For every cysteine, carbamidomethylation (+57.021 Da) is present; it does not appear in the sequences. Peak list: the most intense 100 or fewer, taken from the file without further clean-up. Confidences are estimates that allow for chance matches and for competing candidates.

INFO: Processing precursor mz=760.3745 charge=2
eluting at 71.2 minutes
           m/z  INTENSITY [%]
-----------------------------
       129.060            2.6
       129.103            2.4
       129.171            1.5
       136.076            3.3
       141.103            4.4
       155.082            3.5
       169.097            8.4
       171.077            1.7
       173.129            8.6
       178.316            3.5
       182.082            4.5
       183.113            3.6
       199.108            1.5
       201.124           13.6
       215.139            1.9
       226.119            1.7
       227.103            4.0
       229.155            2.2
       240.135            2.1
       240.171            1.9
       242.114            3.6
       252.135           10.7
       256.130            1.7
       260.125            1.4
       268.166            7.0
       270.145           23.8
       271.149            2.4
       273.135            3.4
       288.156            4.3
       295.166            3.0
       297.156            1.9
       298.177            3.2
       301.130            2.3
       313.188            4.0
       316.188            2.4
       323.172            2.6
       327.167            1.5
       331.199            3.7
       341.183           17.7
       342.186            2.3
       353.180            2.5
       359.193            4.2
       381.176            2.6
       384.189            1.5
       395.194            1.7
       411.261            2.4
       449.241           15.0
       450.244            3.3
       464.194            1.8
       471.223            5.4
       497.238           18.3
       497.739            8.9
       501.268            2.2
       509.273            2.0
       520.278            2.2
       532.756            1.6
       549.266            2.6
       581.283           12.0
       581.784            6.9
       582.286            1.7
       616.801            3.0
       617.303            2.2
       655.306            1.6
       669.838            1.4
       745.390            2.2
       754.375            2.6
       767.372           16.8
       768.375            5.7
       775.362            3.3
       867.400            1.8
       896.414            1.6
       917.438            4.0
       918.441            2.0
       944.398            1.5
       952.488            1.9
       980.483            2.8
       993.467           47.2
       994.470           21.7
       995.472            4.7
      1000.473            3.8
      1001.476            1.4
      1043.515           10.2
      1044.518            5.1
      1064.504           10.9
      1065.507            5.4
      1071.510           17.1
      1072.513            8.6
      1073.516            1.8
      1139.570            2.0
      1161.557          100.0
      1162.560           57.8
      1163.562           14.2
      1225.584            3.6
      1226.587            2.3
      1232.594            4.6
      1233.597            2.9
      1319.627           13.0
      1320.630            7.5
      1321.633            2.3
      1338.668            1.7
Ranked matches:
#1 VTSAPAPEPQAPGLY plus a sodium ion in place of a proton (+21.982 Da), site not determined [90%]
Peak labels: {"136.076": "immonium Y", "141.103": "internal-AP-CO", "155.082": "internal-PG", "169.097": "internal-AP", "173.129": "a2", "182.082": "y1", "183.113": "b2-H2O", "201.124": "b2", "226.119": "internal-PQ", "240.135": "internal-APA", "242.114": "internal-TSA-H2O", "256.130": "internal-SAP", "260.125": "internal-TSA", "268.166": "internal-PGL", "270.145": "b3-H2O", "271.149": "b3-H2O isotope", "288.156": "b3", "295.166": "y2", "297.156": "internal-PQA", "327.167": "internal-SAPA", "331.199": "a4", "341.183": "b4-H2O", "342.186": "b4-H2O isotope", "359.193": "b4", "449.241": "y4", "450.244": "y4 isotope", "509.273": "b6-H2O", "520.278": "y5", "745.390": "y7", "775.362": "b8", "896.414": "y8", "993.467": "y9", "994.470": "y9 isotope", "995.472": "y9 2nd isotope", "1000.473": "b10", "1001.476": "b10 isotope", "1043.515": "a11", "1044.518": "a11 isotope", "1064.504": "y10", "1065.507": "y10 isotope", "1071.510": "b11", "1072.513": "b11 isotope", "1073.516": "b11 2nd isotope", "1161.557": "y11", "1162.560": "y11 isotope", "1163.562": "y11 2nd isotope", "1225.584": "b13", "1226.587": "b13 isotope", "1232.594": "y12", "1233.597": "y12 isotope", "1319.627": "y13", "1320.630": "y13 isotope", "1321.633": "y13 2nd isotope", "1338.668": "b14"}

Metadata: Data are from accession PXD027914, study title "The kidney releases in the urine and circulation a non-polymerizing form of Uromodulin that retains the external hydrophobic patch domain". Sample organism: Homo sapiens. The digest was prepared with chymotrypsin. Fragmentation was carried out by HCD.